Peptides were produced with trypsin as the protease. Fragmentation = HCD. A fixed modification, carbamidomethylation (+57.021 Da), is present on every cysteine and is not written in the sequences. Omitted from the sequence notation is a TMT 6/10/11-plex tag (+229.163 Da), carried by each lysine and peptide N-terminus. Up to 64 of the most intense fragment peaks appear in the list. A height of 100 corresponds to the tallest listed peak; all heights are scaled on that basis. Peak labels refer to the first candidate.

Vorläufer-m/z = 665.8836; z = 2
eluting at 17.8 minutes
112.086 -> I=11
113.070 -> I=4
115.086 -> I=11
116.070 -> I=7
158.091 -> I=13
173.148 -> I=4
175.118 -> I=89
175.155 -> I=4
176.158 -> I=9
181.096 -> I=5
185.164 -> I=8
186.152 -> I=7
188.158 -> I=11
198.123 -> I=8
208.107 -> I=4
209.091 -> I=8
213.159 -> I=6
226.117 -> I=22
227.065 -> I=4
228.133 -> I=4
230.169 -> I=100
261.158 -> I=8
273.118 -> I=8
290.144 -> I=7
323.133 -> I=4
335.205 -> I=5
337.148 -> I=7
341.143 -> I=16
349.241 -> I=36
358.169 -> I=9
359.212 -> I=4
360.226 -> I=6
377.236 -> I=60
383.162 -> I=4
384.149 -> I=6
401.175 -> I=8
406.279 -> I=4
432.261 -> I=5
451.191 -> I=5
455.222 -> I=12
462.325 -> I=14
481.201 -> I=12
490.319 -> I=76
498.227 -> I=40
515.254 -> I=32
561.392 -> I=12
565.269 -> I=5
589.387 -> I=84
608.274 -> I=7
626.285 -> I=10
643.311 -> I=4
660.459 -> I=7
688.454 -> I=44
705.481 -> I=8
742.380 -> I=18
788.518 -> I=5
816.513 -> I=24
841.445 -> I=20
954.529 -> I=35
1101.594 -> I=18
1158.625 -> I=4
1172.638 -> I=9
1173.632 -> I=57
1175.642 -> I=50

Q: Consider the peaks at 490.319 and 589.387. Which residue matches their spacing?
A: The match is valine (V): gap 99.068, residue mass 99.068.

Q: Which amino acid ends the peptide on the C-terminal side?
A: It is arginine (R).

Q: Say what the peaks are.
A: 112.086 [Imm-R-NH3]; 158.091 [y1-NH3]; 175.118 [y1]; 185.164 [LV-CO internal]; 198.123 [QP-CO internal]; 213.159 [LV internal]; 226.117 [QP internal]; 228.133 [VQ internal]; 230.169 [whole tag]; 273.118 [y2-NH3]; 290.144 [y2]; 341.143 [PQD internal]; 349.241 [a1]; 377.236 [b1]; 401.175 [y3-NH3]; 462.325 [a2]; 490.319 [b2]; 498.227 [y4-NH3]; 515.254 [y4]; 561.392 [a3]; 589.387 [b3]; 626.285 [y5-NH3]; 643.311 [y5]; 660.459 [a4]; 688.454 [b4]; 742.380 [y6]; 788.518 [a5]; 816.513 [b5]; 841.445 [y7]; 954.529 [y8]

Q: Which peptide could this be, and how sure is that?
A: {"FLVVQPQDR": "99%"}

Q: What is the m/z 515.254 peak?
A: It is y4 at m/z 515.254: the last 4 residues (PQDR), charge 1+.

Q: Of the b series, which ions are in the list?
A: b1, b2, b3, b4 and b5.

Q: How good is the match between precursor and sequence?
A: Expected m/z 665.8877; deviation -6.1 ppm.

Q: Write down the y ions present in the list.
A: y1, y2, y4, y5, y6, y7 and y8.